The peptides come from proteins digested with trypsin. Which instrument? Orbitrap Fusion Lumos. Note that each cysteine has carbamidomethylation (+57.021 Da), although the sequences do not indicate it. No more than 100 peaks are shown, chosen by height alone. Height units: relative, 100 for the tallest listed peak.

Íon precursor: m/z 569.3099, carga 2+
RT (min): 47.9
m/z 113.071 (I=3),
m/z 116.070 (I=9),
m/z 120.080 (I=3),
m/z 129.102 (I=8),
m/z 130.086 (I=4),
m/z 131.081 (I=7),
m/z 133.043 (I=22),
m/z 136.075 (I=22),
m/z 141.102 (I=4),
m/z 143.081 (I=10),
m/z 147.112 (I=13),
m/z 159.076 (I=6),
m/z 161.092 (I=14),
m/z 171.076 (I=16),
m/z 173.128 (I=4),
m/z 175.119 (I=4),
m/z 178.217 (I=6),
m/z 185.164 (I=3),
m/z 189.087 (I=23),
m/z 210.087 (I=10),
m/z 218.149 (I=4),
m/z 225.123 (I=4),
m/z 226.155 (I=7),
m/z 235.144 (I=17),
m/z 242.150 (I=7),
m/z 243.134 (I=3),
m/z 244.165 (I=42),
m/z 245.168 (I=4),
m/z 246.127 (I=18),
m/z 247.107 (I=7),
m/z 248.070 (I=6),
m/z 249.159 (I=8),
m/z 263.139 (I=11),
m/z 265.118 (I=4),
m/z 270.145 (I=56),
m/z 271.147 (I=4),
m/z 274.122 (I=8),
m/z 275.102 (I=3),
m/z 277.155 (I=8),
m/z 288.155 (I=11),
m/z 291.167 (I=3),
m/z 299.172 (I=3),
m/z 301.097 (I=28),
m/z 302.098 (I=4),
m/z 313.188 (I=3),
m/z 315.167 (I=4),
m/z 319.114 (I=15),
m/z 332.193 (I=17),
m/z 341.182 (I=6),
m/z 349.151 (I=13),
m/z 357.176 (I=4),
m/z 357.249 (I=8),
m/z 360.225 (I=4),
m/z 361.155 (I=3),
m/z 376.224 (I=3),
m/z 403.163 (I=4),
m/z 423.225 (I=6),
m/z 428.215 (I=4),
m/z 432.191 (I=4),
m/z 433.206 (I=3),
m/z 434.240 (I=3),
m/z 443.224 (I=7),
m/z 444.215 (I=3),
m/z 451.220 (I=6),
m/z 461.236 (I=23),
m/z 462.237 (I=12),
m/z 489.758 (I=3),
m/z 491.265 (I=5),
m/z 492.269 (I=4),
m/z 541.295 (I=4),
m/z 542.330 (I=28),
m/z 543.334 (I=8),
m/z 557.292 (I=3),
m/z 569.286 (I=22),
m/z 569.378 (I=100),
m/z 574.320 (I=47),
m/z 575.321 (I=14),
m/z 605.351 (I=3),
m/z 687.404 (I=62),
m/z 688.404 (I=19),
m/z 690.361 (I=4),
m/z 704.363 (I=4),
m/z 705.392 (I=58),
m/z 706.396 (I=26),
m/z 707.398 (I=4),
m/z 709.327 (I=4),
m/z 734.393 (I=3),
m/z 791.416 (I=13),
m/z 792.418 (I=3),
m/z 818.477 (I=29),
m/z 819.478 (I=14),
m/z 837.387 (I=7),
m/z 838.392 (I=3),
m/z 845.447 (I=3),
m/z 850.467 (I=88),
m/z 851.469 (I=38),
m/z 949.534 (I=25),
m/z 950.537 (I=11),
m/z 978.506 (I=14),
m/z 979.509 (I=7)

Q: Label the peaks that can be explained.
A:
147.112  y1
218.149  y2
332.193  y3
461.236  y4
574.320  y5
687.404  y6
850.467  y7
949.534  y8
189.087  b2
288.155  b3
451.220  b4
129.102  y1-H2O
130.086  y1-NH3
315.167  y3-NH3
443.224  y4-H2O
557.292  y5-NH3
171.076  b2-H2O
270.145  b3-H2O
433.206  b4-H2O
161.092  a2
423.225  a4
225.123  int(IE-H2O)
235.144  int(VY-CO)
243.134  int(IE)
249.159  int(YI-CO)
263.139  int(VY)
277.155  int(YI)
357.176  int(IEN)
376.224  int(VYI)
428.215  int(IENA)
136.075  imm Y
271.147  b3-H2O isotope
462.237  y4 isotope
575.321  y5 isotope
688.404  y6 isotope
851.469  y7 isotope
950.537  y8 isotope

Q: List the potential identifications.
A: STVYIIENAK
How sure: secure, 99%
Lower-ranked matches: none

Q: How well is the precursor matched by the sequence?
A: From the calculated m/z, 569.3111, an error of -2.2 ppm follows.